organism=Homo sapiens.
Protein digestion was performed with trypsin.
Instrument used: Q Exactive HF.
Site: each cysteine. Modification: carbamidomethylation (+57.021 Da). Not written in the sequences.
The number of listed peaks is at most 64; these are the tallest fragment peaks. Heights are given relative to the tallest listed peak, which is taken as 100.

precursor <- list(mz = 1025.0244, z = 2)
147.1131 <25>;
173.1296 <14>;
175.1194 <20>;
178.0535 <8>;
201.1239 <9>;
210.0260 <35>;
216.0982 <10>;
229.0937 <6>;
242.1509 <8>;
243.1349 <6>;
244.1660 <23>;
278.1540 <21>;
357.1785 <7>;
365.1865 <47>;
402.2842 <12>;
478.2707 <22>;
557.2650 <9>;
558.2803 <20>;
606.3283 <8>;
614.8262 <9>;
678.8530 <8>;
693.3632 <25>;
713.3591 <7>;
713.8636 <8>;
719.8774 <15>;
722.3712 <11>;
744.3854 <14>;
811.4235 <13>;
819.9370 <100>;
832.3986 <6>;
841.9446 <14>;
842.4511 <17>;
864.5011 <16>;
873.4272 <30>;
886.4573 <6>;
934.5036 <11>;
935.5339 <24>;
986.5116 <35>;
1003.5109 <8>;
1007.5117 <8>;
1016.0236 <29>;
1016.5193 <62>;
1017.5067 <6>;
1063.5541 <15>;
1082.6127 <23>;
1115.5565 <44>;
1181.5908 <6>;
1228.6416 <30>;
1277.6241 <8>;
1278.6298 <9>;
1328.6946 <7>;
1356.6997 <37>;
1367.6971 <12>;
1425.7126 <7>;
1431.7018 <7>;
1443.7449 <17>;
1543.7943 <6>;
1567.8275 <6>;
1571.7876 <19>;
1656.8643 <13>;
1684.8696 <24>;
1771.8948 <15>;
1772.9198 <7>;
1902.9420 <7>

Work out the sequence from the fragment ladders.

The precursor has m/z 1025.0244 and charge 2+, which gives a neutral mass of 2048.034 Da.

The y ladder begins at 19.018 (water plus a proton) and is read from the C-terminus:
y1 147.1131: +128.0953 = K
y2 278.1540: +131.0409 = M
y3 365.1865: +87.0325 = S
y4 478.2707: +113.0842 = L/I
y5 606.3283: +128.0576 = Q
y6 693.3632: +87.0349 = S
y8 934.5036: +241.1404 = perhaps L/I + Q (order unknown)
y9 1063.5541: +129.0505 = E
Remainder from the last y ion to MH+: 985.49 = an unread stretch

b series | from N-terminus | start H+ (1.007):
b ion 744.3854: +743.3781 = an unread stretch
b ion 873.4272: +129.0418 = E
b ion 986.5116: +113.0844 = L/I
b ion 1115.5565: +129.0449 = E
b ion 1228.6416: +113.0851 = L/I
b ion 1356.6997: +128.0581 = Q
b ion 1571.7876: +215.0879 = perhaps N + T, or Q + S (order unknown)
b ion 1684.8696: +113.0820 = L/I
b ion 1771.8948: +87.0252 = S
b ion 1902.9420: +131.0472 = M
Final b -> MH+ less water: 128.09 = K

Result: [743.3781 Da]ELELQSQLSMK, incomplete where a mass is shown. I and L are not distinguished.

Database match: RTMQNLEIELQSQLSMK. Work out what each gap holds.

743.3781 Da is RTMQNL, whose residues add up to 743.375.
Its calculated mass is 2048.039 Da, and the precursor gives 2048.034.

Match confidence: very high
Matched peaks: 147.1131 y1, 173.1296 internal LS-CO, 201.1239 internal LS, 216.0982 internal QS, 242.1509 internal LQ, 243.1349 internal LE, 278.1540 y2, 357.1785 internal NLE, 365.1865 y3, 478.2707 y4, 558.2803 b9++, 606.3283 y5, 614.8262 b10++, 678.8530 b11++, 693.3632 y6, 713.3591 b12-H2O++, 713.8636 b12-H2O++ 13C, 722.3712 b12++, 744.3854 b6, 873.4272 b7, 886.4573 b15++, 934.5036 y8, 986.5116 b8, 1016.0236 precursor-H2O++, 1016.5193 precursor-NH3++, 1063.5541 y9, 1115.5565 b9, 1228.6416 b10, 1328.6946 a11, 1356.6997 b11, 1425.7126 b12-H2O, 1543.7943 a13, 1571.7876 b13, 1684.8696 b14, 1771.8948 b15, 1902.9420 b16